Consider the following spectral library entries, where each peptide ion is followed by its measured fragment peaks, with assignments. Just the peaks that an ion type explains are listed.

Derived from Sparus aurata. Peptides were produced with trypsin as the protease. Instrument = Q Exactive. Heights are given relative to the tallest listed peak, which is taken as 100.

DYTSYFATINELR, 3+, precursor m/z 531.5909
* 120.081[57%] "imm(F)"
* 136.075[85%] "imm(Y)"
* 158.092[8%] "y1-NH3"
* 161.092[5%] "internal TS-CO"
* 171.076[4%] "internal TS-H2O"
* 175.118[34%] "y1"
* 187.144[20%] "internal TI-CO"
* 189.086[5%] "internal TS"
* 197.128[4%] "internal TI-H2O"
* 215.138[5%] "internal TI"
* 228.134[4%] "internal IN"
* 244.092[6%] "internal NE"
* 251.102[100%] "a2"
* 271.176[6%] "y2-NH3"
* 279.097[17%] "b2"
* 288.202[30%] "y2"
* 352.149[4%] "a3"
* 357.176[4%] "internal INE"
* 362.133[6%] "b3-H2O"
* 380.141[4%] "b3"
* 417.244[10%] "y3"
* 449.165[8%] "b4-H2O"
* 514.260[10%] "y4-NH3"
* 612.228[7%] "b5-H2O"
* 644.370[33%] "y5"
* 745.417[37%] "y6"
* 798.444[12%] "y7-H2O"
* 816.454[25%] "y7"
* 945.512[12%] "y8-H2O"
* 963.523[12%] "y8"
Match confidence: very strong

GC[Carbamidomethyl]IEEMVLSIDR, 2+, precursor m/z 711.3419
* 102.055[29%] "imm(E)"
* 104.053[13%] "imm(M)"
* 133.042[13%] "imm(C(cam))"
* 175.118[59%] "y1"
* 190.063[14%] "a2"
* 218.058[100%] "b2"
* 331.142[17%] "b3"
* 490.260[46%] "y4"
* 603.343[51%] "y5"
* 702.413[37%] "y6"
* 833.450[52%] "y7"
* 962.492[51%] "y8"
* 1091.534[78%] "y9"
* 1204.618[27%] "y10"
Match confidence: very strong